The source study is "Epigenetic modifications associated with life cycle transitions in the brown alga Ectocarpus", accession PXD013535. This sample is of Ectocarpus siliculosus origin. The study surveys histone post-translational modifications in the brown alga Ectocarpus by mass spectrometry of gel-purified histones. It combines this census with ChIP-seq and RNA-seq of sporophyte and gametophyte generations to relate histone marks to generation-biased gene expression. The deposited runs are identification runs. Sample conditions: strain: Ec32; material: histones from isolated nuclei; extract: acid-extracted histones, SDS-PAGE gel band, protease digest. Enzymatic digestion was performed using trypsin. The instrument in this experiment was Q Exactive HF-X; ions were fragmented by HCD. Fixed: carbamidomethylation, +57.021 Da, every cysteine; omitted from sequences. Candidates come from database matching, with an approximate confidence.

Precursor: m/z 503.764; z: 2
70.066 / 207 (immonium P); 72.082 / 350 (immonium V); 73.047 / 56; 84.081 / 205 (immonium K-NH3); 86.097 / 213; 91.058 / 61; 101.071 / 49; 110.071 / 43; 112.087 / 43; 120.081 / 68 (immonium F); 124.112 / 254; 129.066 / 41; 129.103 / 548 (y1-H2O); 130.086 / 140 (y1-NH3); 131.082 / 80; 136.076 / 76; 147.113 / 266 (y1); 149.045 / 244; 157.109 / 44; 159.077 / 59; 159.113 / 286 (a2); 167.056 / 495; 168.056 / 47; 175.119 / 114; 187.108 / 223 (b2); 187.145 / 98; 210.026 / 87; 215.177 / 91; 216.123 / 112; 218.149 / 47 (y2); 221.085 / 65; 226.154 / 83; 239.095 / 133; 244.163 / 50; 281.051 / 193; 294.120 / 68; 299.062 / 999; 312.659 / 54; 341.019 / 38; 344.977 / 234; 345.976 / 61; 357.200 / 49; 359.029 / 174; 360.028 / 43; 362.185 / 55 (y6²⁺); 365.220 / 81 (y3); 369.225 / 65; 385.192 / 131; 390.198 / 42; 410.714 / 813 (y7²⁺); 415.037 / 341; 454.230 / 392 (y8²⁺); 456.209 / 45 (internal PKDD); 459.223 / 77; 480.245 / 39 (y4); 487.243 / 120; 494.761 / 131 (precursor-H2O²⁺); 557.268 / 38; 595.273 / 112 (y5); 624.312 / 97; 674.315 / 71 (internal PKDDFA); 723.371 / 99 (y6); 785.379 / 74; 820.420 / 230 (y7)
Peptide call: VSPKDDFAK
Est. probability: 0.99
Modifications: none; Formula: C45H71N11O15; Share of listed intensity explained: 44%; Bond coverage: 8 of 8; Taxon: Ectocarpus siliculosus; Observed mass: 1005.513 Da